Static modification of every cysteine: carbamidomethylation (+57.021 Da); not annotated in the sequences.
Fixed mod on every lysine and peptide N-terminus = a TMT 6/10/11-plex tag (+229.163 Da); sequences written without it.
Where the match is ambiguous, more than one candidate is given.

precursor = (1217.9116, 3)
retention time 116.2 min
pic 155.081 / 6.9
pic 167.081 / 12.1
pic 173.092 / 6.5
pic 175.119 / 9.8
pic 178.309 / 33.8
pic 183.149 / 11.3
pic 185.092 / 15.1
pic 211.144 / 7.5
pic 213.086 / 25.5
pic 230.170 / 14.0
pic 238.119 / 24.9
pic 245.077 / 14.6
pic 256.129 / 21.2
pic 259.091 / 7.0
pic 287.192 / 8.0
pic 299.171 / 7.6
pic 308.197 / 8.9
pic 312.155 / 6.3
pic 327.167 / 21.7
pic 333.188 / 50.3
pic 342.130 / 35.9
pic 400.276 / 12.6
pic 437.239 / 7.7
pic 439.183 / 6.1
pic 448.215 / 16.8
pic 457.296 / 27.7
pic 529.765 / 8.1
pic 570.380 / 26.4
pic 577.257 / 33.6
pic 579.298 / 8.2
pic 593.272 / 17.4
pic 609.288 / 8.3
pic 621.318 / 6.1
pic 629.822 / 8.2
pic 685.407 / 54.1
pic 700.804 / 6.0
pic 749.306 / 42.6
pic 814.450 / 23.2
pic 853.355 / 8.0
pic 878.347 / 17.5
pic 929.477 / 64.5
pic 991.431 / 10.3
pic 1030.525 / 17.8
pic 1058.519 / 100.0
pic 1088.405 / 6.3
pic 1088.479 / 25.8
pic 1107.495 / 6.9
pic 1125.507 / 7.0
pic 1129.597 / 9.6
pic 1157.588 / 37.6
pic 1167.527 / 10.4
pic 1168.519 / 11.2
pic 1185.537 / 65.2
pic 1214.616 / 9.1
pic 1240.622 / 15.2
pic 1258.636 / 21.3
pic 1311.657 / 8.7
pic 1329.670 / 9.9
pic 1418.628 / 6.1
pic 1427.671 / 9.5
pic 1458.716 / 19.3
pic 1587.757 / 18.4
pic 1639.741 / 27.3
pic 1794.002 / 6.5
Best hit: GLGIDEDEVTAEEPSAAVPDEIPPLEGDEDASR (firm, 99%)
Modifications: only the fixed ones; Elemental formula: C151[13C]4H244N37[15N]O63; Monoisotopic mass: 3650.7162 Da; Share of listed intensity explained: 89%; Cleavages seen: 24 of 32; Source protein: Heat shock protein HSP 90-beta (Hsp90ab1, P11499); Residues: 687-719; Precursor neutral mass: 3650.713 Da
Labelled peaks:
b8: 1058.519
y11: 1185.537
b7: 929.477
b5: 685.407
y3: 333.188
y7: 749.306
b9: 1157.588
int(PDE): 342.130
y5: 577.257
b3: 457.296
y15: 1639.741
b4: 570.380
y10: 1088.479
int(PD): 213.086
int(PSA-18): 238.119
b6: 814.450
int(PSAA): 327.167
b10: 1258.636
int(PSA): 256.129
b12: 1458.716
b13: 1587.757
a8: 1030.525
y8: 878.347
y11^2: 593.272
y4: 448.215
b10-18: 1240.622
int(PS): 185.092
int(DE): 245.077
intact tag: 230.170
b2: 400.276
int(PS-18): 167.081
int(IP-28): 183.149
y11-17: 1168.519
y11-18: 1167.527
y9: 991.431
b11: 1329.670
y1: 175.119
a9: 1129.597
y13: 1427.671
int(IPP): 308.197
b11-18: 1311.657
int(PPLEGD): 609.288
b1: 287.192
int(EIPP): 437.239
int(IP): 211.144
int(EE): 259.091
int(TA-18): 155.081
int(TA): 173.092
int(VPD): 312.155

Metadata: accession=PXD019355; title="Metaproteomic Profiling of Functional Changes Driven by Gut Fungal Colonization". Material from Mus musculus was analysed. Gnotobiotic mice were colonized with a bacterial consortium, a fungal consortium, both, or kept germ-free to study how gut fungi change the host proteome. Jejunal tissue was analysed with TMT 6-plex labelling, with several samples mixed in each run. The sample: material: jejunal tissue. Proteins were cut into peptides with trypsin. Mass spectrometer Orbitrap Fusion Lumos, fragmentation HCD.